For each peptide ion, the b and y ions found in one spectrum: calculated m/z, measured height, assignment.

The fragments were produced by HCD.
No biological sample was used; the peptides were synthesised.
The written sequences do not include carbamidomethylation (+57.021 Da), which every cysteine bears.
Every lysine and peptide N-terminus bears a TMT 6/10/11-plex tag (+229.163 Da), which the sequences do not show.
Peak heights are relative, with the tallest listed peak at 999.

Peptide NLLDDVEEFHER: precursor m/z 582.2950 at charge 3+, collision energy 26
1304.657, int 30 b9 / 1175.496, int 70 y9 / 1157.589, int 90 b8 / 1060.469, int 40 y8
1028.546, int 130 b7 / 945.442, int 50 y7 / 899.504, int 260 b6 / 846.374, int 589 y6
800.435, int 999 b5 / 785.883, int 50 b11^2 / 721.362, int 30 b10^2 / 717.331, int 400 y5
685.408, int 200 b4 / 588.289, int 320 y4 / 570.381, int 200 b3 / 530.738, int 80 y8^2
473.225, int 220 y7^2 / 457.297, int 350 b2 / 441.220, int 220 y3 / 423.691, int 170 y6^2
359.169, int 80 y5^2 / 344.213, int 50 b1 / 304.162, int 120 y2 / 294.648, int 90 y4^2
221.114, int 70 y3^2 / 175.119, int 80 y1

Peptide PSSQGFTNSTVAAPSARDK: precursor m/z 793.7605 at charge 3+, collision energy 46
1048.526, int 80 b8 / 1044.600, int 80 y8 / 973.563, int 40 y7 / 934.483, int 110 b7
902.526, int 80 y6 / 833.435, int 290 b6 / 686.367, int 999 b5 / 629.346, int 539 b4
501.287, int 420 b3 / 491.303, int 220 y2 / 414.255, int 430 b2 / 376.276, int 769 y1

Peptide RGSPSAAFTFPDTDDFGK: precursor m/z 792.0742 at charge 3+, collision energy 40
1463.748, int 20 b12 / 1371.663, int 20 y10 / 1270.615, int 40 y9 / 1251.668, int 40 b10
1123.547, int 430 y8 / 1104.600, int 130 b9 / 1026.494, int 260 y7 / 1003.552, int 160 b8
911.467, int 340 y6 / 856.484, int 679 b7 / 810.419, int 270 y5 / 785.447, int 340 b6
732.378, int 20 b12^2 / 714.410, int 140 b5 / 695.393, int 430 y4 / 626.338, int 20 b10^2
580.366, int 889 y3 / 562.277, int 20 y8^2 / 552.804, int 160 b9^2 / 530.325, int 90 b3
502.280, int 420 b8^2 / 443.293, int 30 b2 / 433.297, int 829 y2 / 428.746, int 999 b7^2
393.227, int 599 b6^2 / 386.271, int 130 b1 / 376.276, int 340 y1 / 357.708, int 200 b5^2
314.192, int 10 b4^2 / 265.666, int 40 b3^2

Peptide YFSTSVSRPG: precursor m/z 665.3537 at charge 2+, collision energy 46
1001.514, int 50 b7 / 937.474, int 120 y9 / 914.482, int 70 b6 / 815.414, int 380 b5
790.405, int 120 y8 / 728.382, int 350 b4 / 703.373, int 70 y7 / 627.334, int 430 b3
602.326, int 120 y6 / 540.302, int 470 b2 / 515.294, int 80 y5 / 416.225, int 110 y4
393.234, int 749 b1 / 329.193, int 90 y3 / 173.092, int 999 y2

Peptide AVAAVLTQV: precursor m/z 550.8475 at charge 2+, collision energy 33
855.550, int 130 b7 / 754.502, int 450 b6 / 641.418, int 999 b5 / 542.350, int 559 b4
471.313, int 90 b3 / 400.276, int 50 b2 / 347.193, int 70 y3 / 301.207, int 30 b1
246.145, int 100 y2 / 118.086, int 10 y1

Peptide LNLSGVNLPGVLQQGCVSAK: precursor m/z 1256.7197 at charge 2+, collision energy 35
1979.095, int 10 b17 / 1943.058, int 50 y17 / 1880.026, int 20 b16 / 1856.026, int 50 y16
1799.005, int 20 y15 / 1719.995, int 10 b15 / 1699.936, int 120 y14 / 1662.974, int 30 b14
1585.893, int 130 y13 / 1534.915, int 50 b13 / 1472.809, int 999 y12 / 1406.857, int 80 b12
1375.756, int 80 y11 / 1318.735, int 70 y10 / 1293.773, int 160 b11 / 1219.667, int 280 y9
1194.704, int 90 b10 / 1137.683, int 20 b9 / 1106.583, int 220 y8 / 1040.630, int 779 b8
978.524, int 210 y7 / 927.546, int 939 b7 / 850.465, int 350 y6 / 813.503, int 380 b6
793.444, int 110 y5 / 736.908, int 70 y12^2 / 714.435, int 310 b5 / 657.413, int 230 b4
633.413, int 120 y4 / 570.381, int 330 b3 / 534.345, int 330 y3 / 457.297, int 300 b2
447.313, int 180 y2 / 376.276, int 350 y1 / 343.254, int 180 b1

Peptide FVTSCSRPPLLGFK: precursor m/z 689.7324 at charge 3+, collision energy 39
1067.551, int 40 b7 / 1000.639, int 769 y7 / 911.449, int 140 b6 / 903.586, int 320 y6
845.979, int 509 y13^2 / 824.417, int 190 b5 / 806.534, int 150 y5 / 796.445, int 529 y12^2
772.926, int 40 b12^2 / 745.921, int 140 y11^2 / 744.416, int 100 b11^2 / 702.405, int 80 y10^2
693.450, int 599 y4 / 687.874, int 70 b10^2 / 664.387, int 210 b4 / 622.390, int 80 y9^2
582.805, int 20 b8^2 / 580.366, int 889 y3 / 578.874, int 30 y8^2 / 577.355, int 320 b3
534.279, int 919 b7^2 / 523.344, int 220 y2 / 500.823, int 739 y7^2 / 476.307, int 480 b2
452.297, int 90 y6^2 / 377.239, int 999 b1 / 376.276, int 609 y1

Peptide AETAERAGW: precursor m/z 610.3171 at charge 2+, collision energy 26
919.427, int 669 y8 / 790.384, int 779 y7 / 731.377, int 939 b5 / 689.337, int 240 y6
618.299, int 130 y5 / 602.335, int 739 b4 / 531.298, int 290 b3 / 508.272, int 340 b8^2
489.257, int 559 y4 / 479.761, int 190 b7^2 / 444.243, int 999 b6^2 / 430.250, int 739 b2
333.156, int 140 y3 / 301.207, int 509 b1 / 262.119, int 569 y2 / 205.097, int 509 y1

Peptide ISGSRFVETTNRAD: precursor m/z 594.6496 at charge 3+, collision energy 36
1052.501, int 333 y9 / 905.432, int 333 y8 / 806.364, int 666 y7 / 720.347, int 500 y13^2
711.383, int 500 b11^2 / 677.321, int 832 y6 / 654.361, int 333 b10^2 / 603.838, int 500 b9^2
576.274, int 333 y5 / 574.340, int 166 b4 / 553.314, int 832 b8^2 / 488.793, int 166 b7^2
487.308, int 166 b3 / 365.724, int 999 b5^2 / 343.254, int 333 b1 / 205.082, int 166 y2
134.045, int 166 y1

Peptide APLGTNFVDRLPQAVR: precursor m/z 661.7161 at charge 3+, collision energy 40
1144.620, int 120 b9 / 1029.593, int 30 b8 / 954.548, int 20 y8 / 930.525, int 140 b7
905.015, int 140 b15^2 / 855.480, int 150 b14^2 / 841.970, int 799 y15^2 / 839.521, int 170 y7
819.962, int 310 b13^2 / 793.444, int 70 y14^2 / 783.456, int 519 b6 / 755.933, int 20 b12^2
736.902, int 120 y13^2 / 708.391, int 40 y12^2 / 707.406, int 100 b11^2 / 683.420, int 400 y6
669.413, int 240 b5 / 657.867, int 40 y11^2 / 650.864, int 210 b10^2 / 600.846, int 70 y10^2
570.336, int 759 y5 / 568.366, int 340 b4 / 527.312, int 30 y9^2 / 511.344, int 270 b3
477.778, int 20 y8^2 / 473.283, int 50 y4 / 420.264, int 609 y7^2 / 398.260, int 80 b2
345.224, int 100 y3 / 301.207, int 849 b1 / 285.672, int 50 y5^2 / 274.187, int 60 y2
175.119, int 999 y1

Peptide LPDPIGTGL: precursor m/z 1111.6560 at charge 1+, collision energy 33
980.561, int 20 b8 / 923.540, int 40 b7 / 822.492, int 50 b6 / 769.409, int 170 y8
765.471, int 100 b5 / 672.356, int 10 y7 / 652.387, int 20 b4 / 557.329, int 210 y6
555.334, int 999 b3 / 440.307, int 30 b2 / 347.193, int 10 y4 / 343.254, int 420 b1

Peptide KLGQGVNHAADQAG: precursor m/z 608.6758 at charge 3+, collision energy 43
1155.725, int 30 b7 / 1041.682, int 10 b6 / 942.614, int 20 b5 / 885.592, int 10 b4
682.414, int 10 b9^2 / 646.896, int 50 b8^2 / 587.428, int 30 b1 / 578.366, int 999 b7^2
521.345, int 250 b6^2 / 471.810, int 210 b5^2 / 443.300, int 60 b4^2 / 379.270, int 30 b3^2
350.760, int 20 b2^2 / 294.218, int 20 b1^2 / 275.135, int 10 y3

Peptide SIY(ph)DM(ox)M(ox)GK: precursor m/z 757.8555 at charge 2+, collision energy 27
1198.509, int 80 y7 / 1085.425, int 70 y6 / 1082.414, int 40 b6 / 935.378, int 40 b5
842.395, int 60 y5 / 788.343, int 999 b4 / 727.368, int 809 y4 / 673.316, int 130 b3
599.758, int 30 y7^2 / 580.333, int 120 y3 / 433.297, int 400 y2 / 430.286, int 350 b2
376.276, int 280 y1 / 317.202, int 579 b1

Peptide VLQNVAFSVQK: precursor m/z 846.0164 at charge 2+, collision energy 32
1362.794, int 220 y10 / 1315.757, int 70 b10 / 1249.710, int 150 y9 / 1187.699, int 70 b9
1121.652, int 200 y8 / 1088.630, int 130 b8 / 1007.609, int 140 y7 / 1001.598, int 190 b7
908.540, int 519 y6 / 854.530, int 360 b6 / 837.503, int 869 y5 / 783.493, int 450 b5
690.435, int 430 y4 / 684.424, int 549 b4 / 603.403, int 210 y3 / 570.381, int 440 b3
504.334, int 539 y2 / 442.323, int 579 b2 / 376.276, int 559 y1 / 329.239, int 999 b1